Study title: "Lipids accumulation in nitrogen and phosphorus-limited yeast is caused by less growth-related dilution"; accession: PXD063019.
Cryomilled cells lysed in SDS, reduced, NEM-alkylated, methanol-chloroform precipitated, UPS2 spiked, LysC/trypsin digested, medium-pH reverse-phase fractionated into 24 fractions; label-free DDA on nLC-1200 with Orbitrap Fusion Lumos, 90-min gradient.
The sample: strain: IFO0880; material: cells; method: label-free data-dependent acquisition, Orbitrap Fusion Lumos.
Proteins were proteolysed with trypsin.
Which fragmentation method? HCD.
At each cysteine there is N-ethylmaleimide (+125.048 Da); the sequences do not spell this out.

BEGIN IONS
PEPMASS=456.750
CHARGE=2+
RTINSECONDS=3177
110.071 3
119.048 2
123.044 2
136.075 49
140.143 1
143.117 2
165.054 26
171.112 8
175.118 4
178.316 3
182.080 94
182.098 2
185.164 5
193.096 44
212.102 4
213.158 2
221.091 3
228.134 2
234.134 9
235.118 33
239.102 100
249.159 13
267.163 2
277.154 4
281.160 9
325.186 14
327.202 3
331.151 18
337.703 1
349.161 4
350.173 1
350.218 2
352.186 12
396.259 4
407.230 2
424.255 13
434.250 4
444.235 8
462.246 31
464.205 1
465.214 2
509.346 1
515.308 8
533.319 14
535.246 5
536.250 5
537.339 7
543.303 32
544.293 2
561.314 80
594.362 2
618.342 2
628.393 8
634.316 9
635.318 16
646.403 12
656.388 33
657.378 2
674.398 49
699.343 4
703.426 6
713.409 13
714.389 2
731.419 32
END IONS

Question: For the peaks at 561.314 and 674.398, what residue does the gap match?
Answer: The peaks are 113.084 apart, matching leucine or isoleucine (L/I) with residue mass 113.084.

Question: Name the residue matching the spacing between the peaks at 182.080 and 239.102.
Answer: The gap is 57.022, which matches glycine (G), residue mass 57.021.

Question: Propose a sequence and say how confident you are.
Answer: HPNLVIGY [high]

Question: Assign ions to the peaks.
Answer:
182.080: y1
239.102: y2
352.186: y3
235.118: b2
349.161: b3
462.246: b4
561.314: b5
281.160: b5^2+
674.398: b6
337.703: b6^2+
731.419: b7
221.091: y2-H2O
331.151: b3-H2O
444.235: b4-H2O
543.303: b5-H2O
656.388: b6-H2O
713.409: b7-H2O
714.389: b7-NH3
434.250: a4
533.319: a5
646.403: a6
703.426: a7
143.117: internal-IG-CO
171.112: internal-IG
185.164: internal-LV-CO
212.102: internal-PN
213.158: internal-LV
228.134: internal-NL
325.186: internal-PNL
327.202: internal-NLV
424.255: internal-PNLV
537.339: internal-PNLVI
594.362: internal-PNLVIG
110.071: Imm-H
136.075: Imm-Y

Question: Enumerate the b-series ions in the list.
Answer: b2, b3, b4, b5, b6 and b7.

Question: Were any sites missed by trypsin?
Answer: No, none.

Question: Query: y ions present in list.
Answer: y1, y2 and y3.